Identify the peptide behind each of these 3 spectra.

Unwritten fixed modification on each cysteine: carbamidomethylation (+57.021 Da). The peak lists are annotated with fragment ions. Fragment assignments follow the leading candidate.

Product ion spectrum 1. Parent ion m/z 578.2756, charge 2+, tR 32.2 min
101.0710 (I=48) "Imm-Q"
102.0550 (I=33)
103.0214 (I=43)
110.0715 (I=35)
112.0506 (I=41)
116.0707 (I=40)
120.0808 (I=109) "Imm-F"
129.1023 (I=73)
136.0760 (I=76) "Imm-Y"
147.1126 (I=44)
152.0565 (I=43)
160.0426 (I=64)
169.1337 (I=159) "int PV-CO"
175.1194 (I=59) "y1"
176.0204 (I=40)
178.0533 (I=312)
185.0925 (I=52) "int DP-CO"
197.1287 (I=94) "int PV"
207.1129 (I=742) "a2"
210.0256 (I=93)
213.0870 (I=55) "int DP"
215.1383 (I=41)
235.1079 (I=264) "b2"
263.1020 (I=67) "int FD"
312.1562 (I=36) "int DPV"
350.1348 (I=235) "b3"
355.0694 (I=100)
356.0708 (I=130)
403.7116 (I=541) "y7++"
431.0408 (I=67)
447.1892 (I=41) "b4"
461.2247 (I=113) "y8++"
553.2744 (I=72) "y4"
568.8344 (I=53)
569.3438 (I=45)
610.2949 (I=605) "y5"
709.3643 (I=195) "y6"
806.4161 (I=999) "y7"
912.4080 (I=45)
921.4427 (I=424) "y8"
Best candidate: SFDPVGSYQR
Certainty: almost certain, 99%
Modifications: none
Monoisotopic mass: 1154.5356 Da
Precursor mass error: +0.9 ppm
Intensity explained: 79%
Protein match: Proteasome subunit beta type-1 (PSMB1, P20618)
Precursor neutral mass: 1154.537 Da
Peptide ends: one end was not made by the enzyme
Residues the ladder does not order: S1-F2, S7-Q9

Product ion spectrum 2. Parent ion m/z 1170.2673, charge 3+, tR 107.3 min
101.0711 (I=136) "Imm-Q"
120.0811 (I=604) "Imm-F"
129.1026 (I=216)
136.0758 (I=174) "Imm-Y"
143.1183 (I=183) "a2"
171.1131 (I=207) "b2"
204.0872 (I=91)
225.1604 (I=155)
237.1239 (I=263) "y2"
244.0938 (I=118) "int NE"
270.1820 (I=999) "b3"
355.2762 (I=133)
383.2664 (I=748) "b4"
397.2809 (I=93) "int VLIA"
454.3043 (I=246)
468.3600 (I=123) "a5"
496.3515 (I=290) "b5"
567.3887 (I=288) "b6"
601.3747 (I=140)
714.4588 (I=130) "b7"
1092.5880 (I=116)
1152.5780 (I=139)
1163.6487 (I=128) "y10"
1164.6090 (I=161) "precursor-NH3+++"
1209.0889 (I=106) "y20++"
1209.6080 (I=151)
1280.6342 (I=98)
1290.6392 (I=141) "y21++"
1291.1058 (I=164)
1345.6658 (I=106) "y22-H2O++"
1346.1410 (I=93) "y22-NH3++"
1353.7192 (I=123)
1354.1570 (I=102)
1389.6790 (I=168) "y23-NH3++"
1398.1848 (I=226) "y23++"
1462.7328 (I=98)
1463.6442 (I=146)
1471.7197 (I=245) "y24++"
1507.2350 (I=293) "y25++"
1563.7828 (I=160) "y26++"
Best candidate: GLVLIAFSQYLQQCPFDEHVKLVNELTEFA
Certainty: highly likely, 90%
Modifications: only the fixed ones
Monoisotopic mass: 3507.7748 Da
Precursor mass error: +1.5 ppm
Intensity explained: 75%
Protein match: Albumin (ALB, P02769)
Precursor neutral mass: 3507.780 Da
Peptide ends: one end was not made by the enzyme
Residues the ladder does not order: G1-L2, S8-Q9, L11-V20, K21-E28, F29-A30

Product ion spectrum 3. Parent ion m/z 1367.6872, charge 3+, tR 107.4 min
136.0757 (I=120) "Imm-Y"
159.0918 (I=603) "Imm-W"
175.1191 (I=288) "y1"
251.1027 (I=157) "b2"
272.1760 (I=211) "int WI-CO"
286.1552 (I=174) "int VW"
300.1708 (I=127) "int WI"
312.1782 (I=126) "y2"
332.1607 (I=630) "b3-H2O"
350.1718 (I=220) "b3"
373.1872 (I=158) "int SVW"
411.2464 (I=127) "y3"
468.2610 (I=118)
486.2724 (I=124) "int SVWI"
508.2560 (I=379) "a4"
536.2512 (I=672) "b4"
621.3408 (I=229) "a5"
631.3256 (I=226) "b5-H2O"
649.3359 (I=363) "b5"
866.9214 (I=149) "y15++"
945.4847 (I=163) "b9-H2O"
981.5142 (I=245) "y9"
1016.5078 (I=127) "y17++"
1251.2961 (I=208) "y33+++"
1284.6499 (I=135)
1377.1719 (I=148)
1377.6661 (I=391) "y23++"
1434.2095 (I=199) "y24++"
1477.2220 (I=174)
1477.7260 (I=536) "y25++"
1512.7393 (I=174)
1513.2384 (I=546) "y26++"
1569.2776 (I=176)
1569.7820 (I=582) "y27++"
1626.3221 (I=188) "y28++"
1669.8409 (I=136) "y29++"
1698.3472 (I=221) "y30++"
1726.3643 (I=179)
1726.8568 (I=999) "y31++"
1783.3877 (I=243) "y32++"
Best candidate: YSVWIGGSILASLSTFQQMWISKQ(+0.98)EYDESGPSIVHR
Certainty: highly likely, 85%
Modifications: deamidation on Q24
Monoisotopic mass: 4099.9990 Da
Precursor mass error: +9.9 ppm
Intensity explained: 90%
Precursor neutral mass: 4100.040 Da
Residues the ladder does not order: Y1-S2, S14-M19, W20-I21, S22-D27, E28-I33

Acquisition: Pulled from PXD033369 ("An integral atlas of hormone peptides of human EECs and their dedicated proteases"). Taxon: Homo sapiens. Conditions of this sample: genotype: CPE knockout. Peptides were produced with trypsin as the protease. The data come from Orbitrap Exploris 480.